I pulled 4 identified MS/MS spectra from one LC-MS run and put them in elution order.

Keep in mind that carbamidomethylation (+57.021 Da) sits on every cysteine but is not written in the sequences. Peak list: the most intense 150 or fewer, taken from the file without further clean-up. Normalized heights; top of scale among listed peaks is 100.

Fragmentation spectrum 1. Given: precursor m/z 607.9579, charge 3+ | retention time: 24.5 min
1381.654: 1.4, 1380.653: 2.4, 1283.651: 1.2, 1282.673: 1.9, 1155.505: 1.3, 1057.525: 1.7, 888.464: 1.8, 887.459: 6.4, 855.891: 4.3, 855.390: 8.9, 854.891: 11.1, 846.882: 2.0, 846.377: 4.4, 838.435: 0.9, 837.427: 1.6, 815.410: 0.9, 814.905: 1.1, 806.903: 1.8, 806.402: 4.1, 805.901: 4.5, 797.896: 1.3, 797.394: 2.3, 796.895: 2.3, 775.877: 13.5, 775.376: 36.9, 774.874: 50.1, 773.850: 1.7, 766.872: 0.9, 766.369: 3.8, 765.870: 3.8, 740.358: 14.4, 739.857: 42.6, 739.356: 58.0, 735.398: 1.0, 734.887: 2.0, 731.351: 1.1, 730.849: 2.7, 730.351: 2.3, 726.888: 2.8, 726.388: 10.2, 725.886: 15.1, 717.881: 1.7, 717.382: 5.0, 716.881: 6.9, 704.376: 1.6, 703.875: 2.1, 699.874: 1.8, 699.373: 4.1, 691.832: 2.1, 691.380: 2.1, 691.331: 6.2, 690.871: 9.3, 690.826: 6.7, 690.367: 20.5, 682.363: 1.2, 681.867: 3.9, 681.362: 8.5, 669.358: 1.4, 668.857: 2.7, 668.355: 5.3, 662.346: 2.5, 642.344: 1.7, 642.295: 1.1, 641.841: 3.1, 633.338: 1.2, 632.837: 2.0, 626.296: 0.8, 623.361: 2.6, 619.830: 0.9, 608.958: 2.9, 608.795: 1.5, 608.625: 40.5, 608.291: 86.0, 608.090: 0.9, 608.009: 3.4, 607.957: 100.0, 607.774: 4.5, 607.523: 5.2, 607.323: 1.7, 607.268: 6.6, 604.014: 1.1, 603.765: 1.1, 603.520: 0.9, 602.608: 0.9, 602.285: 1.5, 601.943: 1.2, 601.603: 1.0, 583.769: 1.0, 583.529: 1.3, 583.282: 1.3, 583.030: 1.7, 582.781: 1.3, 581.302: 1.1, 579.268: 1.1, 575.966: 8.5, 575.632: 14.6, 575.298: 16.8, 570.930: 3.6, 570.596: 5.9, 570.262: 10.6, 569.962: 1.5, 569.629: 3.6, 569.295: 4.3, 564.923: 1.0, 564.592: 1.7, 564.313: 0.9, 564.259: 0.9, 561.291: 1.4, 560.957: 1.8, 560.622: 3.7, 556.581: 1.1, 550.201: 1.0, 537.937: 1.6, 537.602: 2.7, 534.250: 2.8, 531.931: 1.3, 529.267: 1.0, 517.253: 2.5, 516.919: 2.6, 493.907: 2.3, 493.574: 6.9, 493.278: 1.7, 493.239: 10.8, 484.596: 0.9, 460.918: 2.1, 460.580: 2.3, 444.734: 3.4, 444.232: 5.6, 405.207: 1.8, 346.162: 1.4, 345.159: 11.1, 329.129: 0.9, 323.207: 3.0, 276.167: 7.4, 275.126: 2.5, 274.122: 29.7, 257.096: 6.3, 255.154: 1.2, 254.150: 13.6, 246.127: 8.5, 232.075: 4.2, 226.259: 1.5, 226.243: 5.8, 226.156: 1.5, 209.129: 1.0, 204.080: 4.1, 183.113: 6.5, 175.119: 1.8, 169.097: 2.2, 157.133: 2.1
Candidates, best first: {"ICAPPKTS(+79.97)PQKEETR": 0.98}
Molecular formula: C73H125N22O28PS
Calculated monoisotopic mass: 1820.8492 Da
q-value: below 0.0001
Order taken from the database: P5-K6, T7-S8, P9-Q10
Peaks accounted for:
mz,ion
175.119,y1
276.167,y2
405.207,y3
534.250,y4
662.346,y5
887.459,y7
444.232,y7^2
1155.505,y9
1380.653,y11
690.826,y11^2
739.356,y12^2
493.239,y12^3
774.874,y13^2
516.919,y13^3
854.891,y14^2
570.262,y14^3
274.122,b2
345.159,b3
773.850,b13^2
1057.525,y9-98
529.267,y9-98^2
1282.673,y11-98
641.841,y11-98^2
690.367,y12-98^2
730.351,y12-18^2
730.849,y12-17^2
725.886,y13-98^2
765.870,y13-18^2
805.901,y14-98^2
846.377,y14-17^2
837.427,b8-98
246.127,a2
575.298,prec-98^3
602.285,prec-17^3
607.957,prec^3
169.097,AP internal
204.080,CA-28 internal
226.156,PK internal
232.075,CA internal
323.207,PPK internal
329.129,CAP internal
275.126,b2+i
346.162,b3+i
444.734,y7^2+i
493.574,y12^3+i
493.907,y12^3+2i
517.253,y13^3+i
570.596,y14^3+i
570.930,y14^3+2i
575.632,prec-98^3+i
575.966,prec-98^3+2i
608.291,prec^3+i
608.625,prec^3+2i
608.958,prec^3+3i
642.344,y11-98^2+i
690.871,y12-98^2+i
691.331,y11^2+i
691.832,y11^2+2i
726.388,y13-98^2+i
726.888,y13-98^2+2i
731.351,y12-17^2+i
739.857,y12^2+i
740.358,y12^2+2i
766.369,y13-18^2+i
766.872,y13-18^2+2i
775.376,y13^2+i
775.877,y13^2+2i
806.402,y14-98^2+i
806.903,y14-98^2+2i
838.435,b8-98+i
846.882,y14-17^2+i
855.390,y14^2+i
855.891,y14^2+2i
888.464,y7+i
1381.654,y11+i

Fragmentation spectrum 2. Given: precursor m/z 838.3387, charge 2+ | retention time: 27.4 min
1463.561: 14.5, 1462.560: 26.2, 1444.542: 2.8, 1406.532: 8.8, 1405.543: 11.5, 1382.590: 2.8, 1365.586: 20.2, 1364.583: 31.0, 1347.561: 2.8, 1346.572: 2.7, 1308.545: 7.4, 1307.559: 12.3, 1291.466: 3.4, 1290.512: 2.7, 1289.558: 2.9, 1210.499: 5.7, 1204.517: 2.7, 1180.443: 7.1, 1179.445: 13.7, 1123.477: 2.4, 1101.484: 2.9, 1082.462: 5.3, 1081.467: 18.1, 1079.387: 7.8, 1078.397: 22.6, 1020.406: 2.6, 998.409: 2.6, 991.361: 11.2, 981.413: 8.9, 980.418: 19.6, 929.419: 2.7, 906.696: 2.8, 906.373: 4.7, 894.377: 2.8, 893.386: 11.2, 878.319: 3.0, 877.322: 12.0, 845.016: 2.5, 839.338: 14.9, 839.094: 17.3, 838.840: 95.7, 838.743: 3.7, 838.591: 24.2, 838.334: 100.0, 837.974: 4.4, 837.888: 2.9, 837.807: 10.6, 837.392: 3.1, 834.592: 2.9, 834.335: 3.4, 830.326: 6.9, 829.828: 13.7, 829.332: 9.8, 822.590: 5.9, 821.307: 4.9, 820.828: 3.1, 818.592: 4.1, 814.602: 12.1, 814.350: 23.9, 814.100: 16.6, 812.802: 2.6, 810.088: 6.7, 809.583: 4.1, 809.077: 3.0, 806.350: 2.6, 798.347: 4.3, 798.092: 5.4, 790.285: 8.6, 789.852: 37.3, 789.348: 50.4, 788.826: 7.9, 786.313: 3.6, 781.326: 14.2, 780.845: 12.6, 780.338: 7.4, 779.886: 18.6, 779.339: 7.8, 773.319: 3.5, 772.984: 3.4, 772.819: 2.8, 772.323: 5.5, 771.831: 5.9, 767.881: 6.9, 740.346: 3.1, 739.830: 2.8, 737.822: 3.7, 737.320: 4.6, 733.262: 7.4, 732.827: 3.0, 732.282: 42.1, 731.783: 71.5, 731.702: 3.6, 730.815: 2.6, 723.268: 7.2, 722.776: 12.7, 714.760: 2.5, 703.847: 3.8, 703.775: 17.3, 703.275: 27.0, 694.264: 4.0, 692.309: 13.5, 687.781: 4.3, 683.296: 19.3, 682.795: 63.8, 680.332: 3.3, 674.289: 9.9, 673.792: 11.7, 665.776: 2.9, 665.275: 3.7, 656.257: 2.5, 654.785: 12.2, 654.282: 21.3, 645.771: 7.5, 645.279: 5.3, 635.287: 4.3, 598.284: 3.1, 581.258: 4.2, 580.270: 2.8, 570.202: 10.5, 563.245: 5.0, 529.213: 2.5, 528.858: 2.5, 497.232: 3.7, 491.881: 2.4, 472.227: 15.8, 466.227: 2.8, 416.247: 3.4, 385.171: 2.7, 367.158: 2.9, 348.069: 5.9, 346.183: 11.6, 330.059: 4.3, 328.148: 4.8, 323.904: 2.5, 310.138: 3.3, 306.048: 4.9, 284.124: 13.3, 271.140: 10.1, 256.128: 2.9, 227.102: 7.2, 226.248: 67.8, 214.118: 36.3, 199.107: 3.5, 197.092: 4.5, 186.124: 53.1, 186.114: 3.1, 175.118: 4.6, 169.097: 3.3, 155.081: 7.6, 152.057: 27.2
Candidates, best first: {"NVGPETSNSGYGS(+79.97)GNR": 0.99}
Molecular formula: C63H99N22O30P
Calculated monoisotopic mass: 1674.6635 Da
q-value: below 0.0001
Order taken from the database: P4-E5, G12-S13, G14-N15
Peaks accounted for:
mz,ion
175.118,y1
346.183,y3
570.202,y5
733.262,y6
790.285,y7
877.322,y8
991.361,y9
1078.397,y10
1179.445,y11
1405.543,y13
703.275,y13^2
1462.560,y14
731.783,y14^2
781.326,y15^2
214.118,b2
271.140,b3
497.232,b5
598.284,b6
472.227,y5-98
635.287,y6-98
692.309,y7-98
779.339,y8-98
893.386,y9-98
980.418,y10-98
1081.467,y11-98
1210.499,y12-98
1291.466,y12-17
1307.559,y13-98
654.282,y13-98^2
694.264,y13-18^2
1364.583,y14-98
1444.542,y14-18
682.795,y14-98^2
722.776,y14-18^2
723.268,y14-17^2
197.092,b2-17
580.270,b6-18
581.258,b6-17
1289.558,b14-98
186.124,a2
789.348,prec-98^2
829.332,prec-18^2
829.828,prec-17^2
838.334,prec^2
155.081,GP internal
199.107,PE-28 internal
227.102,PE internal
284.124,GPE internal
310.138,PET-18 internal
328.148,PET internal
385.171,GPET internal
654.785,y13-98^2+i
683.296,y14-98^2+i
703.775,y13^2+i
732.282,y14^2+i
780.338,y8-98+i
789.852,prec-98^2+i
830.326,prec-17^2+i
838.840,prec^2+i
839.338,prec^2+2i
878.319,y8+i
981.413,y10-98+i
1082.462,y11-98+i
1180.443,y11+i
1365.586,y14-98+i
1463.561,y14+i

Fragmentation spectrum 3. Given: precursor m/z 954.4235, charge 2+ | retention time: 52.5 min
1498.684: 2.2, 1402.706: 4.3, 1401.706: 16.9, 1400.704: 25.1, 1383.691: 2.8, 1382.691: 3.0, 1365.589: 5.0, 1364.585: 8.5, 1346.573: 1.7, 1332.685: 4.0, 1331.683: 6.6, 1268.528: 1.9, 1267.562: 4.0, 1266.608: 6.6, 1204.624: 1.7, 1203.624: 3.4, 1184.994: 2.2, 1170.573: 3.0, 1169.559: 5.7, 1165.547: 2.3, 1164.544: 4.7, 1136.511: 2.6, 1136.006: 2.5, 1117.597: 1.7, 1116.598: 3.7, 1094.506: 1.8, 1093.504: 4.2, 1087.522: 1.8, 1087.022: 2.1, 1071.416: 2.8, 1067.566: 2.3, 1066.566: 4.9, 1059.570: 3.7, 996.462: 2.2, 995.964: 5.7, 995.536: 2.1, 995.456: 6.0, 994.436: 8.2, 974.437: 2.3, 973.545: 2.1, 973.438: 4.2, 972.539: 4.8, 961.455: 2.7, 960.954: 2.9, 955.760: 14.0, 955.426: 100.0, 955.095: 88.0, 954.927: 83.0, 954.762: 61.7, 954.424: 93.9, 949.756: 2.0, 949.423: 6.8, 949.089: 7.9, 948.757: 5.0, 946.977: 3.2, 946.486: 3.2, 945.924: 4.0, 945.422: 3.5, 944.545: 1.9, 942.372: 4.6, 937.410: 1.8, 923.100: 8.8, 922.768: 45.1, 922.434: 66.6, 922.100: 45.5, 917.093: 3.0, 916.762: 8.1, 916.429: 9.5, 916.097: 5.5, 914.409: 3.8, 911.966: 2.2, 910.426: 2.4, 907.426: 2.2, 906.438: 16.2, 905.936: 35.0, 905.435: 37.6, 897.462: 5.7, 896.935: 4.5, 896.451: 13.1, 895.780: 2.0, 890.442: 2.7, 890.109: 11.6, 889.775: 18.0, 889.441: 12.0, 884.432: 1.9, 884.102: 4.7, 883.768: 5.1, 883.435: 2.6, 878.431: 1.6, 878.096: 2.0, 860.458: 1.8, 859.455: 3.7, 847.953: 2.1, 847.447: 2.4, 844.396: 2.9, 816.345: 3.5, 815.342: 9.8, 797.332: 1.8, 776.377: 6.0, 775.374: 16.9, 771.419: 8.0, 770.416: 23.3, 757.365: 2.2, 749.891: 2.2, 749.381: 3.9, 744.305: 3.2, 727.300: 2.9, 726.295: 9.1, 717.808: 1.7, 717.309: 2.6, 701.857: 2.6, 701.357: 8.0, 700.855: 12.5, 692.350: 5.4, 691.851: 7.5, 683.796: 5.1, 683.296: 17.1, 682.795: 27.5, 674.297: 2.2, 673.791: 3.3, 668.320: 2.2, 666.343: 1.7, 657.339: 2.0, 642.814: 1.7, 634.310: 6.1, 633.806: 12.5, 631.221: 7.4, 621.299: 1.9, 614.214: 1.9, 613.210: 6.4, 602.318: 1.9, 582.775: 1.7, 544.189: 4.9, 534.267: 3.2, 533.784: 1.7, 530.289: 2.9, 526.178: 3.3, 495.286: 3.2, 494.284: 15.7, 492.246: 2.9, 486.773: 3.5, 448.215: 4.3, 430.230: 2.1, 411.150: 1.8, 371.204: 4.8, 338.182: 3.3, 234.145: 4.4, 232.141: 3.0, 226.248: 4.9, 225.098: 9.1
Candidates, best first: {"(-17.03)-QESTDSLAVGS(+79.97)PPKSEGR": 0.99}
Molecular formula: C75H123N22O34P
Calculated monoisotopic mass: 1906.8310 Da
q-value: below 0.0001
Protein match: Uncharacterized protein (At1g59710, A0A384L969)
Location: 194-211
Order taken from the database: Q1-D5, P12-K14, S15-E16, G17-R18
Peaks accounted for:
mz,ion
232.141,y2
448.215,y4
770.416,y7
937.410,y8
994.436,y9
1093.504,y10
1164.544,y11
582.775,y11^2
544.189,b5
631.221,b6
744.305,b7
815.342,b8
914.409,b9
896.451,y9-98
995.536,y10-98
1066.566,y11-98
533.784,y11-98^2
411.150,b4-18
526.178,b5-18
613.210,b6-18
726.295,b7-18
797.332,b8-18
905.435,prec-98^2
945.422,prec-18^2
954.424,prec^2
614.214,b6-18+i
727.300,b7-18+i
771.419,y7+i
816.345,b8+i
897.462,y9-98+i
905.936,prec-98^2+i
906.438,prec-98^2+2i
945.924,prec-18^2+i
954.927,prec^2+i
955.426,prec^2+2i
1067.566,y11-98+i
1094.506,y10+i
1165.547,y11+i

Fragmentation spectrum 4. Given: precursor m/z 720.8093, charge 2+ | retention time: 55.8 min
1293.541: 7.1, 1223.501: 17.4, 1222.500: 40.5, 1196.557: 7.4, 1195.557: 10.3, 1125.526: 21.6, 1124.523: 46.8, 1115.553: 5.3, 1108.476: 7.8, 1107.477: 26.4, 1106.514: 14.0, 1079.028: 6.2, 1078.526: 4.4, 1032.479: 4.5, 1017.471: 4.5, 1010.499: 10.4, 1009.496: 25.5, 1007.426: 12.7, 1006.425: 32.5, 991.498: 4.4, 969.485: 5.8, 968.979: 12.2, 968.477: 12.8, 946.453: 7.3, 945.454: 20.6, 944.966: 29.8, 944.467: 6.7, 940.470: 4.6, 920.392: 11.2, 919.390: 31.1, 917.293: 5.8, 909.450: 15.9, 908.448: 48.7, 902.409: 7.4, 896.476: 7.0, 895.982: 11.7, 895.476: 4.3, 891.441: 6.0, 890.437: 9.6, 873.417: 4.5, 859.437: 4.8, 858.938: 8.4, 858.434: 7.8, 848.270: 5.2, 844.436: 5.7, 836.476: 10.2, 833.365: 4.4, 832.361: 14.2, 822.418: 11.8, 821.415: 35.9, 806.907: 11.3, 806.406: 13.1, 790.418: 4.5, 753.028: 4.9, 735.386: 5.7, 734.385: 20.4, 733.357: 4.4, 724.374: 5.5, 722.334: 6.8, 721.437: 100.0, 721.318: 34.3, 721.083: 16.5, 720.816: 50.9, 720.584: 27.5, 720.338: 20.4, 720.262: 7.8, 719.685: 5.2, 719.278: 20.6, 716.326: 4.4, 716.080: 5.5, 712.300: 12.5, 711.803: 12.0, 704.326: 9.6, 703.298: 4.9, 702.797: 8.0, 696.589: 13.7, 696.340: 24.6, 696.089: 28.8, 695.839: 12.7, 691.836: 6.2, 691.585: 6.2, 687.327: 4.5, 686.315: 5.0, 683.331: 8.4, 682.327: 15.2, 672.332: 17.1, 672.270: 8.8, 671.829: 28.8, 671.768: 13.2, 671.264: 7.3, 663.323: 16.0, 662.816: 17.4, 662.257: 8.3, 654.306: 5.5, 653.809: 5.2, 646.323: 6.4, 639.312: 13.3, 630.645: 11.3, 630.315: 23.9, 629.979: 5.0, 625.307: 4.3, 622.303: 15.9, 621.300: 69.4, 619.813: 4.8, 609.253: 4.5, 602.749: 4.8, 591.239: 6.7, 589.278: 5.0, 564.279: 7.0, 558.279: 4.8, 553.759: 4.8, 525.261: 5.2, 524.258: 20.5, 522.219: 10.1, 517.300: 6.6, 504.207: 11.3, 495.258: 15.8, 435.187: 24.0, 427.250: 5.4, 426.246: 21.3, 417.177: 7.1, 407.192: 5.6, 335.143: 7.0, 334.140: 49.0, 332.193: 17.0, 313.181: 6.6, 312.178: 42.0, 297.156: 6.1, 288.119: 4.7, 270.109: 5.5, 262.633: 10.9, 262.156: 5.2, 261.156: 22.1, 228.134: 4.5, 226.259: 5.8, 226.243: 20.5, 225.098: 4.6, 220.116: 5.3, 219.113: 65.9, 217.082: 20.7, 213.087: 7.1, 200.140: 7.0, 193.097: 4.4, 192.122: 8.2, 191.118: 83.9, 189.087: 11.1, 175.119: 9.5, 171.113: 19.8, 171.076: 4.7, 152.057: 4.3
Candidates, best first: {"FADTSSLGS(+79.97)YANK": 0.99}
Molecular formula: C59H90N15O25P
Calculated monoisotopic mass: 1439.5970 Da
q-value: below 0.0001
Order taken from the database: L7-G8, N12-K13
Peaks accounted for:
mz,ion
261.156,y2
332.193,y3
495.258,y4
662.257,y5
832.361,y7
919.390,y8
1006.425,y9
1107.477,y10
1222.500,y11
1293.541,y12
219.113,b2
334.140,b3
435.187,b4
522.219,b5
609.253,b6
564.279,y5-98
621.300,y6-98
734.385,y7-98
821.415,y8-98
908.448,y9-98
1009.496,y10-98
1124.523,y11-98
602.749,y11-18^2
1195.557,y12-98
417.177,b4-18
504.207,b5-18
591.239,b6-18
704.326,b7-18
191.118,a2
407.192,a4
711.803,prec-18^2
712.300,prec-17^2
171.076,TS-18 internal
171.113,LG internal
189.087,TS internal
217.082,DT internal
270.109,ADT-18 internal
288.119,ADT internal
192.122,a2+i
220.116,b2+i
335.143,b3+i
622.303,y6-98+i
735.386,y7-98+i
822.418,y8-98+i
833.365,y7+i
909.450,y9-98+i
920.392,y8+i
1007.426,y9+i
1010.499,y10-98+i
1108.476,y10+i
1125.526,y11-98+i
1196.557,y12-98+i
1223.501,y11+i

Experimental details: Species of origin: Arabidopsis thaliana. The digest was prepared with trypsin. The instrument in this experiment was Q Exactive; ions were fragmented by HCD.